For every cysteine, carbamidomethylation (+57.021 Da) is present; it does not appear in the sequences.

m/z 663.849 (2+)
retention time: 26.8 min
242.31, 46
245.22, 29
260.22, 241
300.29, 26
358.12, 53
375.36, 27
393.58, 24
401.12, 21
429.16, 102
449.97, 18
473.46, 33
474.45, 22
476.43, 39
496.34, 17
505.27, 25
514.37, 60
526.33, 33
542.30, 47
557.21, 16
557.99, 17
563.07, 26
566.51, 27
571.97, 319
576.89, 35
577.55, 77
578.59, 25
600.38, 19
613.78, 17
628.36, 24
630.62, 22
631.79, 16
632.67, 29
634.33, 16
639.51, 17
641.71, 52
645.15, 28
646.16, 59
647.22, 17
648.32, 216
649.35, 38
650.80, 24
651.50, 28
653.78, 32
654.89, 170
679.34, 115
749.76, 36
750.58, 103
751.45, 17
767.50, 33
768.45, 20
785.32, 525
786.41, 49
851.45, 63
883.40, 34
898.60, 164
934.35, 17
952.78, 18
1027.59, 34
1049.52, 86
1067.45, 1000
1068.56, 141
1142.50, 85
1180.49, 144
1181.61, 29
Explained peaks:
- 260.22: y2
- 375.36: y3
- 476.43: y4
- 648.32: y6
- 785.32: y7
- 898.60: y8
- 1027.59: y9
- 1142.50: y10
- 571.97: y10++
- 628.36: y11++
- 300.29: b3
- 429.16: b4
- 542.30: b5
- 679.34: b6
- 750.58: b7
- 851.45: b8
- 1067.45: b10
- 1180.49: b11
- 242.31: y2-H2O
- 358.12: y3-NH3
- 767.50: y7-H2O
- 1049.52: b10-H2O
- 401.12: a4
- 654.89: prec-H2O++
- 649.35: y6 isotope
- 751.45: b7 isotope
- 786.41: y7 isotope
- 1068.56: b10 isotope
- 1181.61: b11 isotope
Ranked matches: {"AIDEIHATTDIK": 0.99}
PTMs: none | Chemical formula: C57H95N15O21 | Explained intensity: 80% | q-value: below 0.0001 | Residues whose order the peaks leave open: none

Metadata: The material is from Verticillium longisporum. Conditions of this sample: strain: Vl43; material: culture supernatant (exoproteome); medium: simulated xylem medium; time: 4 days in test medium after 4 days pre-culture. Protein digestion was performed with trypsin. Tandem mass spectra were obtained on LTQ Orbitrap Velos by means of CID fragmentation. Fragments were measured at unit resolution, so match them within 0.5 m/z.